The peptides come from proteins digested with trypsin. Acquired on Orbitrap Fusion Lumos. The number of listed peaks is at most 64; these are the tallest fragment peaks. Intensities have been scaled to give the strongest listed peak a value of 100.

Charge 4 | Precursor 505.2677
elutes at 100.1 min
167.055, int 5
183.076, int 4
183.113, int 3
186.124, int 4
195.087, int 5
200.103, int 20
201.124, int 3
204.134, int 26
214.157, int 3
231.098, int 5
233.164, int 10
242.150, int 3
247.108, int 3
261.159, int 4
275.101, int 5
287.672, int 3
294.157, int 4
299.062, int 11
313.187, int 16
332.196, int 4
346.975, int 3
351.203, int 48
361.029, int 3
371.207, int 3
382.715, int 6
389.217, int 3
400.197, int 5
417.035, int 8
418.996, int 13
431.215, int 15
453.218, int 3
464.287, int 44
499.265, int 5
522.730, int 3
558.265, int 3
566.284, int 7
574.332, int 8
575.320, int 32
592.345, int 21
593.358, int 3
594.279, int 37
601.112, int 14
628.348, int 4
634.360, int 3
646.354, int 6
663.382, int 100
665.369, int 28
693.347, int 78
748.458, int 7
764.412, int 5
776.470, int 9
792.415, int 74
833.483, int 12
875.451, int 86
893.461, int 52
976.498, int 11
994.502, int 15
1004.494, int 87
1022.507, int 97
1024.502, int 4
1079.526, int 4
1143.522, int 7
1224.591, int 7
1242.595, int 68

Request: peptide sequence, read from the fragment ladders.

Precursor m/z = 505.2677, charge = 4+, neutral mass = 2017.042 Da.

The y ladder begins at 19.018 (water plus a proton) and is read from the C-terminus:
y2 204.134: +185.116 = a gap consistent with G + K
y3 351.203: +147.069 = F
y4 464.287: +113.084 = L/I
y5 592.345: +128.058 = Q
y6 663.382: +71.037 = A
y7 776.470: +113.088 = L/I
y8 833.483: +57.013 = G
Subtract the last y ion from the whole peptide (MH+): 1184.57 = an unresolved gap

Series: b; read from: N-terminus; start: a proton (1.007):
b2 195.087: +194.080 = a gap consistent with G + H
b3 294.157: +99.070 = V
b4 431.215: +137.058 = H
b5 594.279: +163.064 = Y
b6 693.347: +99.068 = V
b7 792.415: +99.068 = V
b8 893.461: +101.046 = T
b9 1022.507: +129.046 = E
b11 1242.595: +220.088 = a gap consistent with G + Y

b 1022.507 plus y 833.483 differs from the neutral mass plus two protons by 163.07 = Y

From these steps alone: {194.080}VHYVVTEYGLAQLF{185.116}. Mass does not tell L from I, so L stands for either.

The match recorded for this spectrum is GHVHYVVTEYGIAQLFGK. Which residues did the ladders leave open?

194.080: GH, 194.080 by calculation
185.116: GK, 185.116 by calculation
The whole peptide comes to 2017.042 Da, against 2017.042 measured.

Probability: 0.99
Interpreted peaks:
183.113,internal-VT-18
186.124,y2-18
195.087,b2
200.103,internal-AQ
201.124,internal-VT
204.134,y2
214.157,internal-QL-28
231.098,internal-TE
233.164,internal-LF-28
242.150,internal-QL
261.159,internal-LF
294.157,b3
313.187,internal-IAQ
332.196,y6^2
351.203,y3
389.217,internal-QLF
400.197,internal-VHY
431.215,b4
464.287,y4
499.265,internal-VHYV
566.284,a5
575.320,y5-17
592.345,y5
594.279,b5
646.354,y6-17
663.382,y6
693.347,b6
776.470,y7
792.415,b7
833.483,y8
875.451,b8-18
893.461,b8
1004.494,b9-18
1022.507,b9
1224.591,b11-18
1242.595,b11